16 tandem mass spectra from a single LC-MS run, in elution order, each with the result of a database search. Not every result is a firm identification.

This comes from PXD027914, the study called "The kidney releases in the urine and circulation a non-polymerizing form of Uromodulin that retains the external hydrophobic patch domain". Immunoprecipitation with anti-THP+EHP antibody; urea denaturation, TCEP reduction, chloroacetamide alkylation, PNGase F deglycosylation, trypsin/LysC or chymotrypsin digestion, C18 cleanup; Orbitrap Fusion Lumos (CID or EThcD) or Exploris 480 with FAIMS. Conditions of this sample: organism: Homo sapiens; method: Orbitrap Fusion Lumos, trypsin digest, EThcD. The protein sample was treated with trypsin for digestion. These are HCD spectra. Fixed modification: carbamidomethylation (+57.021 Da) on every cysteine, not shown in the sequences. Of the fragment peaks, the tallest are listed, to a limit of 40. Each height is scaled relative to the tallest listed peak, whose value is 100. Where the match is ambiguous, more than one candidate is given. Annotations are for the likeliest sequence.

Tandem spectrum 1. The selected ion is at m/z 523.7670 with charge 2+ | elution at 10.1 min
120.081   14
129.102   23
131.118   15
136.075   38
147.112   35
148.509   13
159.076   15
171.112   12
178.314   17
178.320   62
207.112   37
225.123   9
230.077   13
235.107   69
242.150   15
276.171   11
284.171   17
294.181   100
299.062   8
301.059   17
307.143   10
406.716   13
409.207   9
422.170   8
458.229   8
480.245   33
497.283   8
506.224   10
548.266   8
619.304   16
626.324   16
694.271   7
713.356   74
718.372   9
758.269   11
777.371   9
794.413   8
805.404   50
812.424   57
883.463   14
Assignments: 147.112 = y1 +K | 284.171 = y2 +H | 812.424 = y7 | 406.716 = y7++ | 883.463 = y8 +A | 235.107 = b2 +YA | 129.102 = y1-H2O | 794.413 = y7-H2O | 207.112 = a2 | 136.075 = imm. Y
Proposed peptides: {"YATEQVAHK": "70%"}

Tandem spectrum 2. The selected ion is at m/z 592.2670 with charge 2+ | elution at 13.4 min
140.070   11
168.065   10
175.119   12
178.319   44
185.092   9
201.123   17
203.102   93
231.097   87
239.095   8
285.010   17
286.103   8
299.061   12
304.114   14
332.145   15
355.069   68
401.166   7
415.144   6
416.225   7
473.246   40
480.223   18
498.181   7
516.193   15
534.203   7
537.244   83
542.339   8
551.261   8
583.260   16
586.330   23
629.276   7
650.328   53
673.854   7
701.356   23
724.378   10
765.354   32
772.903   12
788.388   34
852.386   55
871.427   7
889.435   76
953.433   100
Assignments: 175.119 = y1 +R | 480.223 = y4 +GTM[Oxidation] | 537.244 = y5 +G | 650.328 = y6 +L | 765.354 = y7 +D | 852.386 = y8 +S | 953.433 = y9 +T | 231.097 = b2 +TE | 332.145 = b3 +T | 534.203 = b5 +SD | 416.225 = y4-CH4SO | 473.246 = y5-CH4SO | 586.330 = y6-CH4SO | 701.356 = y7-CH4SO | 788.388 = y8-CH4SO | 889.435 = y9-CH4SO | 401.166 = b4-H2O | 516.193 = b5-H2O | 629.276 = b6-H2O | 203.102 = a2 | 583.260 = parent-H2O++ | 286.103 = internal-TSD-H2O | 304.114 = internal-TSD
Proposed peptides: {"TETSDLGGTM[Oxidation]R": "99%"}
Formula: C45H78N14O21S; Theoretical neutral mass: 1182.5187 Da; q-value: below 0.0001; Order taken from the database: T1-E2, G8-M10

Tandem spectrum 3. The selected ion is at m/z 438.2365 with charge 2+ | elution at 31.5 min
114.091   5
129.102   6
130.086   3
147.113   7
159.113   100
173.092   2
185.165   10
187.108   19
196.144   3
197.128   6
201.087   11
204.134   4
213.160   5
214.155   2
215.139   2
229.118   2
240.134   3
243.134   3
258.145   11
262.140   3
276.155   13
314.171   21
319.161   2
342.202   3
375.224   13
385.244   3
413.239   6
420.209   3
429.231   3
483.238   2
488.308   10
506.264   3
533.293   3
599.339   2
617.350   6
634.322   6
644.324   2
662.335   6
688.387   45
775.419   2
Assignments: 147.113 = y1 +K | 262.140 = y2 +D | 375.224 = y3 +L | 506.264 = y4 +M | 634.322 = y6 +GA | 129.102 = y1-H2O | 130.086 = y1-NH3 | 483.238 = b5-H2O | 214.155 = a2 | 429.231 = parent-H2O++
Proposed peptides: {"QIGAMLDK": "90%"}
Formula: C37H66N10O12S; Theoretical neutral mass: 874.4582 Da; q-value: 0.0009; Order taken from the database: Q1-I2, G3-A4

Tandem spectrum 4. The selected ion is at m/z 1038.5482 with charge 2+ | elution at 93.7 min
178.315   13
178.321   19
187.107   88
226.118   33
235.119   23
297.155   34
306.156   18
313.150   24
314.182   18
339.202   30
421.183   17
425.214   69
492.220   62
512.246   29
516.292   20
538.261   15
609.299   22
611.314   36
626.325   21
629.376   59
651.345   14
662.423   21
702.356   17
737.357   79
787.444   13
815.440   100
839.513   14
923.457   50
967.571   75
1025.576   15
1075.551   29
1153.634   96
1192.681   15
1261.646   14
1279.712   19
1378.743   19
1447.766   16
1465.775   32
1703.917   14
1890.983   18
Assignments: 187.107 = y2 +PA | 611.314 = y6 | 923.457 = y9 +PQS | 1261.646 = y12 +PLQ | 421.183 = b4 | 492.220 = b5 +A | 702.356 = b7 +PL | 815.440 = b8 +L | 1025.576 = b10 +PL | 1153.634 = b11 +Q | 1378.743 = b13 +PQ | 1465.775 = b14 +S | 297.155 = y3-H2O | 1447.766 = b14-H2O | 787.444 = a8 | 226.118 = internal-QP | 235.119 = internal-PH | 306.156 = internal-PHA | 313.150 = internal-PQS | 339.202 = internal-PLQ | 425.214 = internal-PQAQ | 516.292 = internal-PHAPL | 538.261 = internal-PQSPQ | 609.299 = internal-PQSPQA | 629.376 = internal-PHAPLL | 651.345 = internal-PLQPQS | 662.423 = internal-PLLPLQ
Proposed peptides: {"ADPHAPLLPLQPQSPQAQPA": "90%"}
Formula: C93H146N26O28; Theoretical neutral mass: 2075.0800 Da; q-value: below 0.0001; Order taken from the database: A1-H4, P6-L7, P9-L10, P12-Q13, P15-Q18, P19-A20

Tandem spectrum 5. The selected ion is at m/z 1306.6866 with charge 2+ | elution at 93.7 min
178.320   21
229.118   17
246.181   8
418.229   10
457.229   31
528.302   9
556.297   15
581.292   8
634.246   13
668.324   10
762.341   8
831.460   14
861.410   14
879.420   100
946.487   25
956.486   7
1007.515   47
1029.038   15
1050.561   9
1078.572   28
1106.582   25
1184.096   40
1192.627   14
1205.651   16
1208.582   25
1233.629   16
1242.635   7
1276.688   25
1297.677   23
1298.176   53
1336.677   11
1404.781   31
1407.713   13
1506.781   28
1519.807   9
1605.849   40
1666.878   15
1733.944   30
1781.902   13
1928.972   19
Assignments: 246.181 = y2 +VK | 418.229 = y4 +GD | 581.292 = y5 +Y | 668.324 = y6 +S | 879.420 = y8 +PN | 1007.515 = y9 +K | 1106.582 = y10 +V | 1205.651 = y11 +V | 1276.688 = y12 +A | 1404.781 = y13 +K | 1519.807 = y14 +D | 1666.878 = y15 +F | 1781.902 = y16 +D | 1928.972 = y17 +F | 1029.038 = y18++ +K | 1078.572 = y19++ +V | 1192.627 = y21++ +LD | 229.118 = b2 +VE | 457.229 = b4 +LD | 556.297 = b5 +V | 831.460 = b7 +KF | 946.487 = b8 +D | 1208.582 = b10 +FD | 1336.677 = b11 +K | 1407.713 = b12 +A | 1506.781 = b13 +V | 1605.849 = b14 +V | 1733.944 = b15 +K | 1184.096 = b21++ | 1233.629 = b22++ +V | 861.410 = y8-H2O | 528.302 = a5 | 1297.677 = parent-H2O++ | 1298.176 = parent-NH3++ | 634.246 = internal-PNSYGD
Proposed peptides: {"VELDVKFDFDKAVVKPNSYGDVK": "99%"}
Formula: C120H186N28O37; Theoretical neutral mass: 2611.3534 Da; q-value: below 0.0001; Order taken from the database: V1-E2, L3-D4, P16-N17, G20-D21

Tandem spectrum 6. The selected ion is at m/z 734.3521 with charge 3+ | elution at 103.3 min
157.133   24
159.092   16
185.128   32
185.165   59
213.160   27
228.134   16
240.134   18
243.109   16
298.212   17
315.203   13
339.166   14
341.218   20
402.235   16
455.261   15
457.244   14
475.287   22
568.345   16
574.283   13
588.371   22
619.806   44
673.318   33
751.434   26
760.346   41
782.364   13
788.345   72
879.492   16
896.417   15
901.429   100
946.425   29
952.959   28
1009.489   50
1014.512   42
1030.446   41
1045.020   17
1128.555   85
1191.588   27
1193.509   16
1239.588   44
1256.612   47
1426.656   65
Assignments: 475.287 = y4 | 588.371 = y5 +L | 751.434 = y6 +Y | 879.492 = y7 +Q | 1030.446 = b9 | 1193.509 = b10 +Y
Proposed peptides: {"AFLEHTESDYEQYLTLNK": "90%"}
Formula: C99H145N23O34; Theoretical neutral mass: 2200.0324 Da; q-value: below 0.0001; Order taken from the database: A1-D9, T15-K18
Another precursor seems to contribute: IVQNLLDTDFYK (2+), giving 213.160 = b2 | 341.218 = b3 | 455.261 = b4 | 457.244 = y3 | 568.345 = b5 | 673.318 = y5 | 788.345 = y6 | 901.429 = y7 | 1014.512 = y8 | 1128.555 = y9 | 1256.612 = y10

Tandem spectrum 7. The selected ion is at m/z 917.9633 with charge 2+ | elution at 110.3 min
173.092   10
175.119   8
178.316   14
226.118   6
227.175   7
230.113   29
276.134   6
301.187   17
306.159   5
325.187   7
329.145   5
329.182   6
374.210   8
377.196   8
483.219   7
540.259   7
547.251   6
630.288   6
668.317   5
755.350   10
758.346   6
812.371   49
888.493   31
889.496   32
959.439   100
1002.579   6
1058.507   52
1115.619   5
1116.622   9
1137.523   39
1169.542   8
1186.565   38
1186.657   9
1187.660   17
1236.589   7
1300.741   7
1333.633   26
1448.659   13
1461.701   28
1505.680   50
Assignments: 1137.523 = y10 | 1236.589 = y11 +V | 1461.701 = y13 +PQ | 227.175 = b2 +LL | 374.210 = b3 +M[Oxidation]
Proposed peptides: {"LLM[Oxidation]PQVPTDAFIDACK": "90%"}
Formula: C81H131N19O25S2; Theoretical neutral mass: 1833.9005 Da; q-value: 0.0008; Order taken from the database: P4-Q5, P7-K16
Another precursor seems to contribute: TAGVGDFQVFGSQYAMR (2+), giving 173.092 = b2 | 175.119 = y1 | 230.113 = b3 | 306.159 = y2 | 329.182 = b4 | 377.196 = y3 | 540.259 = y4 | 668.317 = y5 | 755.350 = y6 | 812.371 = y7 | 959.439 = y8 | 1058.507 = y9 | 1186.565 = y10 | 1333.633 = y11 | 1448.659 = y12 | 1505.680 = y13

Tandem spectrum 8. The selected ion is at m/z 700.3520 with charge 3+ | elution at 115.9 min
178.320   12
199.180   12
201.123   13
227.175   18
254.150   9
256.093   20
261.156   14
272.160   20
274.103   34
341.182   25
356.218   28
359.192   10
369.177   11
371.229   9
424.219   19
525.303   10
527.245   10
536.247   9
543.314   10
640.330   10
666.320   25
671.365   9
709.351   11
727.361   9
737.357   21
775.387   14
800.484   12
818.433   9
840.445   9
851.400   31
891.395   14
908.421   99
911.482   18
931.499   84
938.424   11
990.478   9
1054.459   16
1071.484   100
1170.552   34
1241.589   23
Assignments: 261.156 = y2 +NK | 424.219 = y3 +Y | 666.320 = y5 +NQ | 737.357 = y6 +A | 851.400 = y7 +N | 908.421 = y8 +G | 1071.484 = y9 +Y | 536.247 = y9++ | 1170.552 = y10 +V | 1241.589 = y11 +A | 274.103 = b3 +GDT | 891.395 = y8-NH3 | 1054.459 = y9-NH3 | 256.093 = b3-H2O | 527.245 = b6-H2O | 640.330 = b7-H2O | 727.361 = b8-H2O | 840.445 = b9-H2O | 911.482 = b10-H2O | 201.123 = internal-LS | 254.150 = internal-LSA-H2O | 272.160 = internal-LSA | 359.192 = internal-SAIS | 371.229 = internal-SLAV
Proposed peptides: {"GDTLSAISLAVYGNANQYNK": "99%"}
Formula: C91H143N25O32; Theoretical neutral mass: 2098.0331 Da; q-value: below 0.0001; Order taken from the database: G1-T3, L4-L9, N16-Q17, N19-K20

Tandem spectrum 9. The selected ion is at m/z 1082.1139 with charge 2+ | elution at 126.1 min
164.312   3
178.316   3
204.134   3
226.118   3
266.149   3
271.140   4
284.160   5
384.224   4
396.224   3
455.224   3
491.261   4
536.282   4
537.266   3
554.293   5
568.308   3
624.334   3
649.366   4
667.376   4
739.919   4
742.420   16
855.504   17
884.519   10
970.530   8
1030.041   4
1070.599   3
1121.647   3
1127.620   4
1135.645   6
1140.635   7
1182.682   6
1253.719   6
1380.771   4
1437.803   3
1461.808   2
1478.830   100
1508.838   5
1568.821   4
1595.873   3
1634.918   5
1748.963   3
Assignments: 742.420 = y7 | 855.504 = y8 +L | 970.530 = y9 +D | 1182.682 = y11 +VI | 1253.719 = y12 +A | 1478.830 = y14 +PQ | 739.919 = y14++ | 1634.918 = y16 +GV | 1748.963 = y17 +N | 1461.808 = y14-NH3 | 284.160 = b3-H2O | 568.308 = b6-H2O | 667.376 = b7-H2O | 226.118 = internal-PQ | 271.140 = internal-NGV | 384.224 = internal-INGV | 396.224 = internal-VPQA | 624.334 = internal-PQAVID
Proposed peptides: {"LSTINGVPQAVIDLPAGQITR": "90%"}
Formula: C95H163N27O30; Theoretical neutral mass: 2162.2059 Da; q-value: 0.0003; Order taken from the database: L1-I4, G6-V7, P8-Q9, V11-I12, P15-R21

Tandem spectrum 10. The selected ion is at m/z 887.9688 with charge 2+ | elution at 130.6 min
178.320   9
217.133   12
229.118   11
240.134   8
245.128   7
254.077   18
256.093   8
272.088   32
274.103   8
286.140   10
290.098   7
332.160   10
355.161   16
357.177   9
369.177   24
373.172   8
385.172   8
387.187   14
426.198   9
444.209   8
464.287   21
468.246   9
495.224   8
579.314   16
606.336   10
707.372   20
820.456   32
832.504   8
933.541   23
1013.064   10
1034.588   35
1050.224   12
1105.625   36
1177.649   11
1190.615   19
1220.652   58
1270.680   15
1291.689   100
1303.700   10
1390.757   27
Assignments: no ion series assigned
Proposed peptides: unidentified

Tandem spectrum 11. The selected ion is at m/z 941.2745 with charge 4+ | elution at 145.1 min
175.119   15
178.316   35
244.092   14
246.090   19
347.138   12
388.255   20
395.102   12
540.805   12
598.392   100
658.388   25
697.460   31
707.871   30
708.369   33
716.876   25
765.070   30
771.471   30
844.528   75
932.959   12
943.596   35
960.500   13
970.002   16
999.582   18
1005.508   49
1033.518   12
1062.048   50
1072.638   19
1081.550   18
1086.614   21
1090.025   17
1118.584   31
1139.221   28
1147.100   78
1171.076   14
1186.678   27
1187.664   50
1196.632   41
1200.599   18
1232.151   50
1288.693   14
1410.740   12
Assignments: 388.255 = y3 +LQK | 598.392 = y5 +PI | 697.460 = y6 +V | 844.528 = y7 +F | 943.596 = y8 +V | 1072.638 = y9 +E | 1186.678 = y10 +N | 1005.508 = b18++ | 1062.048 = b19++ +I | 708.369 = b19+++ | 1118.584 = b20++ +L | 1147.100 = b21++ +G | 765.070 = b21+++ | 1196.632 = b22++ +V | 1232.151 = b23++ +A | 1288.693 = b24++ +L | 244.092 = internal-NE
Proposed peptides: {"VKPIYHSTYTGRPPDEPAILGVALNEVFVPILQK": "90%"}
Formula: C176H277N43O48; Theoretical neutral mass: 3761.0556 Da; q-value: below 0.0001; Order taken from the database: V1-A18, P30-I31, L32-K34

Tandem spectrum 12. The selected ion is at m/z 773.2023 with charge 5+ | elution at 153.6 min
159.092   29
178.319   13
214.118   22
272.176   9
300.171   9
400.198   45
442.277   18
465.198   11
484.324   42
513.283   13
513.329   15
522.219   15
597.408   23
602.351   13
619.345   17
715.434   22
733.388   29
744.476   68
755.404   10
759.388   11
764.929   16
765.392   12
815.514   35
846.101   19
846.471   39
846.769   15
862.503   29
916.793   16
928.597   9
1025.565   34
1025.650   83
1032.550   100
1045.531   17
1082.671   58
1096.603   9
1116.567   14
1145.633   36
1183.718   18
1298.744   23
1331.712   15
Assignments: 602.351 = y5 | 715.434 = y6 +L | 862.503 = y7 +F | 1025.565 = y8 +Y | 513.283 = y8++ | 1096.603 = y9 +A | 755.404 = b7 | 765.392 = b22+++ | 846.101 = b24+++ +LE
Proposed peptides: {"RVAELADSKDVDGIVITHGTDTLEETAYFLNLVEK": "60%"}
Another precursor seems to contribute: FTDTGPLAFLPLVR (2+), giving 465.198 = b4 | 484.324 = y4 | 522.219 = b5 | 597.408 = y5 | 744.476 = y6 | 815.514 = y7 | 928.597 = y8 | 1025.650 = y9 | 1082.671 = y10 | 1183.718 = y11 | 1298.744 = y12

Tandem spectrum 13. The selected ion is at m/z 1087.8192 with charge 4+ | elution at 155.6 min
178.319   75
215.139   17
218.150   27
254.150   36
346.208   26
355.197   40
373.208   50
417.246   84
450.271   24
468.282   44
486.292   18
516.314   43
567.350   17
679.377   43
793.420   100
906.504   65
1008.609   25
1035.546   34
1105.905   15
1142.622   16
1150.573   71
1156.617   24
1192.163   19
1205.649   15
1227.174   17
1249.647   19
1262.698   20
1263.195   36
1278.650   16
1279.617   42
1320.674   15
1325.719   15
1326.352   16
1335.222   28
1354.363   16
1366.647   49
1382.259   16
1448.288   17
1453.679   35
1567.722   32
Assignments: 218.150 = y2 +AK | 346.208 = y3 +Q | 417.246 = y4 +A | 516.314 = y5 +V | 679.377 = y6 +Y | 793.420 = y7 +N | 906.504 = y8 +L | 1035.546 = y9 +E | 1150.573 = y10 +D | 1279.617 = y11 +E | 1366.647 = y12 +S | 1453.679 = y13 +S | 1567.722 = y14 +N | 373.208 = b4 | 486.292 = b5 +L | 1227.174 = b22++ | 1262.698 = b23++ +A | 1448.288 = b27++ | 254.150 = b3-H2O | 355.197 = b4-H2O | 468.282 = b5-H2O | 567.350 = b6-H2O | 1249.647 = b12-NH3 | 1325.719 = b25-H2O++ | 1382.259 = b26-H2O++ | 215.139 = internal-IT | 1263.195 = b23++ 13C
Proposed peptides: {"ASITLVDTNLTHIWKPLLHEVAAGSLNSSEDELNYVAQAK": "90%"}
Formula: C193H307N51O63; Theoretical neutral mass: 4347.2387 Da; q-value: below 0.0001; Order taken from the database: A1-T4, V6-A22, G24-L26, A39-K40

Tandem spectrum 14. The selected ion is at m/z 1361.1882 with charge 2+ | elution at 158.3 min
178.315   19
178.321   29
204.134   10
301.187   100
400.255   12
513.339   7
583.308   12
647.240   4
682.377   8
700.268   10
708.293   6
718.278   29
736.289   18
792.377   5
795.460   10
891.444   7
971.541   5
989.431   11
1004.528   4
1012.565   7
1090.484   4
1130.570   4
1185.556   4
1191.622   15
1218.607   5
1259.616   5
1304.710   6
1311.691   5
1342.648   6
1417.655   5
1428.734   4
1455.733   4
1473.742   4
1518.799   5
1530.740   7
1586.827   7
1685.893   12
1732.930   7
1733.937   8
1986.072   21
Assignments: 204.134 = y2 +GK | 301.187 = y3 +P | 400.255 = y4 +V | 513.339 = y5 +L | 971.541 = y9 | 1191.622 = y11 +GY | 1304.710 = y12 +I | 1518.799 = y14 +DV | 1732.930 = y16 +TL | 1986.072 = y19 +PGV | 736.289 = b9 | 989.431 = b12 +PGV | 1090.484 = b13 +T | 1417.655 = b16 +LDV | 1530.740 = b17 +I | 647.240 = b8-H2O | 718.278 = b9-H2O | 1185.556 = b14-H2O | 708.293 = a9 | 583.308 = internal-PGVTLD | 1733.937 = y16 13C
Proposed peptides: {"GGFSDGSGAPGVTLDVIGYDETILVPGK": "90%"}
Formula: C121H189N29O42; Theoretical neutral mass: 2720.3545 Da; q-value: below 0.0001; Order taken from the database: G1-A9, P10-V12, D15-V16, G18-Y19, D20-I23, G27-K28

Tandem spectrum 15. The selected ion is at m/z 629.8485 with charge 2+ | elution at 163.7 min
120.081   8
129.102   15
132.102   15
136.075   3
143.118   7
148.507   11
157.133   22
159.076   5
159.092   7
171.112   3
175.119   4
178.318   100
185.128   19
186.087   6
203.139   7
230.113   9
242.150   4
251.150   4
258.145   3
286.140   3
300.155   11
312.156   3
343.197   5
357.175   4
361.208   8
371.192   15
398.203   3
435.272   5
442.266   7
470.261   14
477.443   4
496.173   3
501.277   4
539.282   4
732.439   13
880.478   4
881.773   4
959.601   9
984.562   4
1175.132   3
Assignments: no ion series assigned
Proposed peptides: no reliable match

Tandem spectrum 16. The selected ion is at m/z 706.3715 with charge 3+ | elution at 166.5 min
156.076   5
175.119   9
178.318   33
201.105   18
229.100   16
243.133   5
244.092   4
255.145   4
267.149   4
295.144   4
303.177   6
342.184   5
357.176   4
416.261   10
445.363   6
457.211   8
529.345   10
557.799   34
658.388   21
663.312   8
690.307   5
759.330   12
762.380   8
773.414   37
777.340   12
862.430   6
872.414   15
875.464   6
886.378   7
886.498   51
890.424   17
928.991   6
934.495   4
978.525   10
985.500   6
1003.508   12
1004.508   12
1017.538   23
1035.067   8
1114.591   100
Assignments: 175.119 = y1 +R | 303.177 = y2 +Q | 416.261 = y3 +I | 529.345 = y4 +L | 658.388 = y5 +E | 773.414 = y6 +D | 886.498 = y7 +L | 1017.538 = y8 +M | 1114.591 = y9 +P | 557.799 = y9++ | 690.307 = b7 | 777.340 = b8 +S | 890.424 = b9 +L | 1003.508 = b10 +I | 759.330 = b8-H2O | 872.414 = b9-H2O | 862.430 = a9 | 201.105 = internal-PM-CO | 229.100 = internal-PM | 243.133 = internal-LE | 244.092 = internal-EGG | 342.184 = internal-IPM | 357.176 = internal-GLEG | 457.211 = internal-PMLD | 1004.508 = b10 13C
Proposed peptides: {"FGLEGGESLIPMLDELIQR": "99%"}
Formula: C94H153N23O30S; Theoretical neutral mass: 2116.0874 Da; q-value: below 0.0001; Order taken from the database: F1-E7